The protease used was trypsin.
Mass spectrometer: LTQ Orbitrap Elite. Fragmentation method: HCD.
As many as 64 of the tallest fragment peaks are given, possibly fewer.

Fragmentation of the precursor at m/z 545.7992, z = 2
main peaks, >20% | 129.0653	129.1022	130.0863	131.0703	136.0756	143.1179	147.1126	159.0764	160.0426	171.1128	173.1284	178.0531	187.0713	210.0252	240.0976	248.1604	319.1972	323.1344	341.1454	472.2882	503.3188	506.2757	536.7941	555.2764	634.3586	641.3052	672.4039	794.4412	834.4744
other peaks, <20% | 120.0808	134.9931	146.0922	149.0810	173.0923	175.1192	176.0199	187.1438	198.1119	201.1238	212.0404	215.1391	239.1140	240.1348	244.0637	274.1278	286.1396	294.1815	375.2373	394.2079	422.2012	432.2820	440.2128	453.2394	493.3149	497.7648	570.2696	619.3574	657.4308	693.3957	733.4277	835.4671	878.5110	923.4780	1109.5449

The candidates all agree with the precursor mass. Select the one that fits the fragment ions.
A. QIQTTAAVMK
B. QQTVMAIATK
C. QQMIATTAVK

B, i.e. QQTVMAIATK. Matching b and y ions: 1 for A, 8 for B and 2 for C.

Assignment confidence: 99%
Peaks accounted for:
129.1022 → y1-18
130.0863 → y1-17
147.1126 → y1
239.1140 → b2-18
240.0976 → b2-17
248.1604 → y2
319.1972 → y3
341.1454 → b3-17
432.2820 → y4
440.2128 → b4-17
503.3188 → y5
536.7941 → prec-18^2
570.2696 → b5-18
634.3586 → y6
641.3052 → b6-18
733.4277 → y7
834.4744 → y8